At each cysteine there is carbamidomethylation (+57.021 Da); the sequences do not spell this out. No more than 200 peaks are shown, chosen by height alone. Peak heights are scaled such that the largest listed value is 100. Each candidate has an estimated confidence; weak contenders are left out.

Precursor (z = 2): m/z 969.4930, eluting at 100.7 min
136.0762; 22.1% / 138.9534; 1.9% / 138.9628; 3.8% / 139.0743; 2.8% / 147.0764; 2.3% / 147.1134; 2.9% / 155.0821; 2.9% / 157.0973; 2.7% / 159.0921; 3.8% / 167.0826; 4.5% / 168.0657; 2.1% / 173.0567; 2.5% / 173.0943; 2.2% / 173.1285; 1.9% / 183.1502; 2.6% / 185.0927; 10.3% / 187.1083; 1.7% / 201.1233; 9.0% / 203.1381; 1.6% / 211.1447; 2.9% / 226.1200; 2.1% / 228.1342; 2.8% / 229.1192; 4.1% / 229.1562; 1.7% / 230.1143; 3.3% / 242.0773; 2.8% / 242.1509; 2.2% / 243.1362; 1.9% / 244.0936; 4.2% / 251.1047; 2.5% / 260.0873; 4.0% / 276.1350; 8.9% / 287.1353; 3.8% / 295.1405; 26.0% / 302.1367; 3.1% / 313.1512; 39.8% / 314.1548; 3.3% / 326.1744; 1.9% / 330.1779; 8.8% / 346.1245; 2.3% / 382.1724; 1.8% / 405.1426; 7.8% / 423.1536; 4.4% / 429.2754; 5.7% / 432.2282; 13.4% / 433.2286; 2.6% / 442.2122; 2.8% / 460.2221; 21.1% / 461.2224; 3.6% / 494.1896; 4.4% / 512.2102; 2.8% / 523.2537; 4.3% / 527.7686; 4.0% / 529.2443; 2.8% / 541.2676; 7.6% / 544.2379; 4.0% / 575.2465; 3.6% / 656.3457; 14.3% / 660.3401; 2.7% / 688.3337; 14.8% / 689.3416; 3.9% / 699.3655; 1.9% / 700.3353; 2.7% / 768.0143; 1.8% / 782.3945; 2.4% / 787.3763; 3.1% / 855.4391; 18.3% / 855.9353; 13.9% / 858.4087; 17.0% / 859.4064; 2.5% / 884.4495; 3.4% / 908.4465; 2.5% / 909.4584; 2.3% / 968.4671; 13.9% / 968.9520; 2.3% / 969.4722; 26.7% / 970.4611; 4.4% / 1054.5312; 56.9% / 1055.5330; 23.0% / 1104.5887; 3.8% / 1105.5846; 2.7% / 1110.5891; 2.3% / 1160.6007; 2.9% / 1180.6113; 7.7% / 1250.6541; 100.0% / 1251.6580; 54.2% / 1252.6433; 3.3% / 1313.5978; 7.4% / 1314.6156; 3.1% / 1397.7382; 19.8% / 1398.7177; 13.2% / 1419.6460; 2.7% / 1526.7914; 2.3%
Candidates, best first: {"DLPSQFPVPVASRPQGDQ": 0.99}
Mods: none
Chemical formula: C85H132N24O28
Precursor error: +3.7 ppm
Share of listed intensity explained: 68%
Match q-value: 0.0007
Neutral mass: 1936.971 Da
Residues the ladder does not order: D1-L2, S4-Q5, P7-V8, P9-V10, P14-D17
Peak identities: y12 (1250.6541); y10 (1054.5312); y12 iso1 (1251.6580); int PSQ (313.1512); int PSQ-18 (295.1405); y10 iso1 (1055.5330); int PSQF (460.2221); y13 (1397.7382); y16^2 (855.4391); y8 (858.4087); b6 (688.3337); int PSQFPV (656.3457); y16^2 iso1 (855.9353); int PS (185.0927); a2 (201.1233); int QF (276.1350); b5 (541.2676); int PS-18 (167.0826); b5-18 (523.2537); y2-18 (244.0936); b2 (229.1192); y5 (544.2379); y10^2 (527.7686); b6 iso1 (689.3416); int PSQF iso1 (461.2224); b8 (884.4495); int PSQ iso1 (314.1548); y7 (787.3763); int LP (211.1447); y6 (700.3353); int PS-28 (157.0973); a6 (660.3401); int LP-28 (183.1502); y8 iso1 (859.4064); int GD (173.0567); y1 (147.0764); int PQ (226.1200); y13^2 (699.3655); b3 (326.1744)

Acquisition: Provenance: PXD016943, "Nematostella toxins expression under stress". The analysed material came from Nematostella vectensis. Conditions of this sample: material: whole polyps (3 females pooled); strain: North Carolina population; treatment: control (20 °C, normal conditions). Proteins were subjected to digestion with trypsin. The peptide ions were fragmented by HCD; the mass spectrometer was Q Exactive.